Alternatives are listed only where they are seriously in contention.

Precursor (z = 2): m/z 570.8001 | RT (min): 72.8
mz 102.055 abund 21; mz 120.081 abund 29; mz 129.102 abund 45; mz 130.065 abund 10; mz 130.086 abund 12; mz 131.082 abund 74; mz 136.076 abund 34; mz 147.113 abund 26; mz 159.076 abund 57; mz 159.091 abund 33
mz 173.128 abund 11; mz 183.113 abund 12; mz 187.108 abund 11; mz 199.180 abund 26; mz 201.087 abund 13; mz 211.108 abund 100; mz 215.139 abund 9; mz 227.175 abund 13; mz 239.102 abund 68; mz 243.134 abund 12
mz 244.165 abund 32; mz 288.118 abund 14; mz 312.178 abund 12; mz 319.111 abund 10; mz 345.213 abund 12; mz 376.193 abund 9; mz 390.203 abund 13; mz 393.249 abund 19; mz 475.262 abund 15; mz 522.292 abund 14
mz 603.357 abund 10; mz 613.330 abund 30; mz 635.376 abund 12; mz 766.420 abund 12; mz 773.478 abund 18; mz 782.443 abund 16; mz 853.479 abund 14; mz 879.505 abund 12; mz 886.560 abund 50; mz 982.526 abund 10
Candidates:
1. SAEAFLEFVK 0.99
Calculated monoisotopic mass: 1139.5863 Da | Precursor error: -0.6 ppm | Share of listed intensity explained: 40% | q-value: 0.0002 | Residues whose order the peaks leave open: S1-A2, F8-V9
Fragment annotation: 131.082 a2, 159.076 b2, 129.102 y1-H2O, 120.081 imm. F, 147.113 y1, 102.055 imm. E, 393.249 y3, 782.443 y6, 288.118 b3, 522.292 y4, 853.479 y7, 390.203 FLE internal, 635.376 y5, 130.086 y1-NH3, 982.526 y8

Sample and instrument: The sample material stems from Drosophila melanogaster. The digestion used trypsin. The instrument was Q Exactive, and the fragmentation method was HCD.